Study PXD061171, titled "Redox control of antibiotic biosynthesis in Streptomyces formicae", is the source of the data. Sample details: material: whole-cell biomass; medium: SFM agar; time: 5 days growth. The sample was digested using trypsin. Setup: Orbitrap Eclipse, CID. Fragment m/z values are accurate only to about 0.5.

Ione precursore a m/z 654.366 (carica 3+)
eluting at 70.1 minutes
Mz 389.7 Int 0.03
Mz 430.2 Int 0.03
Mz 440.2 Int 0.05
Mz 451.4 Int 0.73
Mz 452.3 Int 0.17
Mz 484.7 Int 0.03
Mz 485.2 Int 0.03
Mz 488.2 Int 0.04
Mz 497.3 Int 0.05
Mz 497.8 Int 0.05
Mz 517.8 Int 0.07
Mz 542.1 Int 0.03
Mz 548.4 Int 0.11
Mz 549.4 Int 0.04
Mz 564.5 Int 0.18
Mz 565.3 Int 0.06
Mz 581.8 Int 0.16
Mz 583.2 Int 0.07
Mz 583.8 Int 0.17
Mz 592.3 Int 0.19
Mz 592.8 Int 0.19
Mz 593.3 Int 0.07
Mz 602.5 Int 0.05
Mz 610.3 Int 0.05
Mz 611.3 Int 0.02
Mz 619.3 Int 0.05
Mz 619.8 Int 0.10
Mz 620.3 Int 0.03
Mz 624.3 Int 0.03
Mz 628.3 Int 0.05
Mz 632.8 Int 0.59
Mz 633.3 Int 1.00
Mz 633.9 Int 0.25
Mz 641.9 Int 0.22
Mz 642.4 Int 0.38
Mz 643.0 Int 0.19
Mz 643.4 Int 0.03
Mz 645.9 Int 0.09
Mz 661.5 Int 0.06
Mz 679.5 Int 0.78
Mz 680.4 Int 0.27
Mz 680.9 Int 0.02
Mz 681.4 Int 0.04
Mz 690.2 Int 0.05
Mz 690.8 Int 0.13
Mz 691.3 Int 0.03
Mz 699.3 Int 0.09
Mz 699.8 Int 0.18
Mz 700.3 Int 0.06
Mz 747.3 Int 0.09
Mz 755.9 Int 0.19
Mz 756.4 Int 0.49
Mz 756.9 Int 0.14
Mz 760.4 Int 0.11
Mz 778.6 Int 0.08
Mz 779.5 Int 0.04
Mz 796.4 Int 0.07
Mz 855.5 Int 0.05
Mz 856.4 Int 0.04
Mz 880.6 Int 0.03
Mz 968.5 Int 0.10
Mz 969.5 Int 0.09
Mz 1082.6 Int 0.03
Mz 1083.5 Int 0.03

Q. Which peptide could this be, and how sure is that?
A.
- [TMTpro]-SYAGDGINTVDLK[TMTpro] (99%)

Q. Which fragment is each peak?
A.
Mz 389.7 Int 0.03 [unknown]
Mz 430.2 Int 0.03 [unknown]
Mz 440.2 Int 0.05 [unknown]
Mz 451.4 Int 0.73 [y1]
Mz 452.3 Int 0.17 [y1 isotope]
Mz 484.7 Int 0.03 [b7^2+]
Mz 485.2 Int 0.03 [unknown]
Mz 488.2 Int 0.04 [unknown]
Mz 497.3 Int 0.05 [y6^2+]
Mz 497.8 Int 0.05 [unknown]
Mz 517.8 Int 0.07 [unknown]
Mz 542.1 Int 0.03 [unknown]
Mz 548.4 Int 0.11 [unknown]
Mz 549.4 Int 0.04 [unknown]
Mz 564.5 Int 0.18 [y2]
Mz 565.3 Int 0.06 [y2 isotope]
Mz 581.8 Int 0.16 [unknown]
Mz 583.2 Int 0.07 [unknown]
Mz 583.8 Int 0.17 [unknown]
Mz 592.3 Int 0.19 [unknown]
Mz 592.8 Int 0.19 [b9^2+]
Mz 593.3 Int 0.07 [unknown]
Mz 602.5 Int 0.05 [unknown]
Mz 610.3 Int 0.05 [unknown]
Mz 611.3 Int 0.02 [unknown]
Mz 619.3 Int 0.05 [unknown]
Mz 619.8 Int 0.10 [unknown]
Mz 620.3 Int 0.03 [unknown]
Mz 624.3 Int 0.03 [unknown]
Mz 628.3 Int 0.05 [unknown]
Mz 632.8 Int 0.59 [b10-18^2+]
Mz 633.3 Int 1.00 [unknown]
Mz 633.9 Int 0.25 [unknown]
Mz 641.9 Int 0.22 [b10^2+]
Mz 642.4 Int 0.38 [unknown]
Mz 643.0 Int 0.19 [unknown]
Mz 643.4 Int 0.03 [unknown]
Mz 645.9 Int 0.09 [unknown]
Mz 661.5 Int 0.06 [y3-18]
Mz 679.5 Int 0.78 [y3]
Mz 680.4 Int 0.27 [y3 isotope]
Mz 680.9 Int 0.02 [unknown]
Mz 681.4 Int 0.04 [unknown]
Mz 690.2 Int 0.05 [unknown]
Mz 690.8 Int 0.13 [unknown]
Mz 691.3 Int 0.03 [unknown]
Mz 699.3 Int 0.09 [unknown]
Mz 699.8 Int 0.18 [b11^2+]
Mz 700.3 Int 0.06 [unknown]
Mz 747.3 Int 0.09 [unknown]
Mz 755.9 Int 0.19 [b12^2+]
Mz 756.4 Int 0.49 [unknown]
Mz 756.9 Int 0.14 [unknown]
Mz 760.4 Int 0.11 [y4-18]
Mz 778.6 Int 0.08 [y4]
Mz 779.5 Int 0.04 [y4 isotope]
Mz 796.4 Int 0.07 [unknown]
Mz 855.5 Int 0.05 [b6]
Mz 856.4 Int 0.04 [unknown]
Mz 880.6 Int 0.03 [unknown]
Mz 968.5 Int 0.10 [b7]
Mz 969.5 Int 0.09 [unknown]
Mz 1082.6 Int 0.03 [b8]
Mz 1083.5 Int 0.03 [unknown]

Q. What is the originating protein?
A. Phosphate-binding protein (KY5_3809, A0A291QBG6), residues 255 to 267.

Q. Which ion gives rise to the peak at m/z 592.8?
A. Assignment for m/z 592.8: b9^2+, i.e. the first 9 residues (SYAGDGINT), charge 2+.

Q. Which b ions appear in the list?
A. b6, b7, b8, b9, b10, b11 and b12.